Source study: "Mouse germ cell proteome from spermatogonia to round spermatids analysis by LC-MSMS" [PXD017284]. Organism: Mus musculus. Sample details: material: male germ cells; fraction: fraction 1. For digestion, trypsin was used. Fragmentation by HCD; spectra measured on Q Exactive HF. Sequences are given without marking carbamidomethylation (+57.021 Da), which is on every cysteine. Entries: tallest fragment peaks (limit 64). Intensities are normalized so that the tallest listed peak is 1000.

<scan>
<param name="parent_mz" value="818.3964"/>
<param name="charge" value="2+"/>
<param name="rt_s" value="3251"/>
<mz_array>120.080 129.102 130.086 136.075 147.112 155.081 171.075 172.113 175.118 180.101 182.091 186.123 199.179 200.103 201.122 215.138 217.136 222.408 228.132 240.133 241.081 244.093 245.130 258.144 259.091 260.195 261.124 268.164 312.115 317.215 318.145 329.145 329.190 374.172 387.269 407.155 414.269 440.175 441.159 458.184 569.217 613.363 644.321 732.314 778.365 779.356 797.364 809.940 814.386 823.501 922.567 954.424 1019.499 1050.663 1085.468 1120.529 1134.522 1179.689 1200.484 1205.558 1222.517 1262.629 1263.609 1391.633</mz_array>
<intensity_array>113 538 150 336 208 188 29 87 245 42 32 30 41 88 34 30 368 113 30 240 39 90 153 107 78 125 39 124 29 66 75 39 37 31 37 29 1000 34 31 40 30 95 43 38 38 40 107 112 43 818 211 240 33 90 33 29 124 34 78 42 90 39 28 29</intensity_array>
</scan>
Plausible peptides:
1) MLEKDDFIDDPGLK (confidence 99%)
Share of listed intensity explained: 43%
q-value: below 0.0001
Protein match: DNA-directed RNA polymerase III subunit RPC4 (Polr3d, Q91WD1)
Protein positions: 157-170
Taxon: Mus musculus
Order taken from the database: M1-L2, F7-I8
Fragment matches: immonium F = 120.080; y1-H2O+ = 129.102; y1-NH3+ = 130.086; y1+ = 147.112; a2+ = 217.136; b2+ = 245.130; y2+ = 260.195; int. PGL = 268.164; y3+ = 317.215; b3+ = 374.172; y4+ = 414.269; y6+ = 644.321; b6+ = 732.314; y9+ = 1019.499; y10+ = 1134.522; b10+ = 1222.517; y11+ = 1262.629
Looks chimeric with: QAEEEKVPLPELVR/2 at m/z 818.94, with y1+ = 175.118; b2+ = 200.103; b3+ = 329.145; y3+ = 387.269; b4+ = 458.184; y5+ = 613.363; b7+ = 814.386; y7+ = 823.501; y8+ = 922.567; y9+ = 1050.663